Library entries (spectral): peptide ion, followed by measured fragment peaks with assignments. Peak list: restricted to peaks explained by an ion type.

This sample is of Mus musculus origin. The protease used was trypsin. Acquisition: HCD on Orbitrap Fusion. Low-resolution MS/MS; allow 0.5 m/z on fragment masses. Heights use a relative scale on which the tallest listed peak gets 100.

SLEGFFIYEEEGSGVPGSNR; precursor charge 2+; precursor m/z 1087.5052
• 157.06 → 10 y1-H2O
• 173.17 → 13 a2
• 175.11 → 8 y1
• 183.15 → 6 b2-H2O
• 201.03 → 9 b2
• 312.23 → 7 b3-H2O
• 369.20 → 6 b4-H2O
• 387.14 → 5 b4
• 433.19 → 4 y4
• 506.21 → 8 a5
• 513.30 → 8 y5-NH3
• 516.20 → 12 b5-H2O
• 530.27 → 100 y5
• 531.28 → 24 y5 13C
• 534.23 → 8 b5
• 629.38 → 5 y6
• 663.26 → 11 b6-H2O
• 681.38 → 8 b6
• 686.41 → 10 y7
• 773.34 → 11 y8
• 776.51 → 5 b7-H2O
• 794.46 → 5 b7
• 830.39 → 21 y9
• 831.43 → 8 y9 13C
• 959.50 → 13 y10
• 960.48 → 7 y10 13C
• 1200.58 → 5 y12-NH3
• 1217.55 → 21 y12
• 1218.56 → 12 y12 13C
• 1380.58 → 35 y13
• 1381.57 → 27 y13 13C
• 1493.65 → 13 y14
• 1494.73 → 7 y14 13C
• 1640.81 → 8 y15
• 1641.73 → 8 y15 13C
Confidence: secure, 99%

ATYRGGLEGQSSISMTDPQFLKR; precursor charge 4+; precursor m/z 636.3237
• 173.12 → 25 b2
• 175.11 → 14 y1
• 303.27 → 6 y2
• 346.35 → 18 y5++
• 394.91 → 66 y6++
• 416.40 → 8 y3
• 424.90 → 16 b8++
• 492.29 → 9 b4
• 517.46 → 16 b10++
• 552.01 → 16 b11-H2O++
• 560.94 → 16 b11++
• 568.28 → 13 y9++
• 612.01 → 100 y10++
• 668.52 → 33 y11++
• 711.81 → 21 y12++
• 719.39 → 32 b7
• 755.59 → 55 y13++
• 788.52 → 60 y6
• 789.51 → 23 y6 13C
• 819.49 → 8 y14++
• 848.47 → 48 b8
• 849.43 → 21 b8 13C
• 903.52 → 15 y7
• 904.52 → 9 y7 13C
• 905.40 → 22 b9
• 906.43 → 10 b9 13C
• 1004.52 → 19 y8
• 1005.50 → 13 y8 13C
• 1033.49 → 14 b10
• 1034.51 → 9 b10 13C
• 1135.54 → 5 y9
• 1189.53 → 6 b12-H2O
• 1207.56 → 7 b12
• 1208.57 → 4 b12 13C
• 1222.62 → 10 y10
• 1223.62 → 6 y10 13C
Confidence: secure, 99%

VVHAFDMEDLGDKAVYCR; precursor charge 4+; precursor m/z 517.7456
• 120.16 → 73 Imm-F
• 199.11 → 42 b2
• 261.13 → 49 y2-NH3
• 336.20 → 47 b3
• 407.15 → 43 b4
• 441.25 → 69 y3
• 456.28 → 76 y8++ or b8-H2O++
• 540.35 → 91 y4
• 570.24 → 100 y10++
• 611.28 → 92 y5
• 669.43 → 89 b6
• 772.47 → 64 a7
• 800.34 → 45 b7
• 901.40 → 12 a8
• 911.50 → 34 y8
• 912.47 → 11 y8 13C
• 926.56 → 10 y16-H2O++
• 929.58 → 14 b8
• 1026.45 → 6 b9-H2O
Confidence: secure, 99%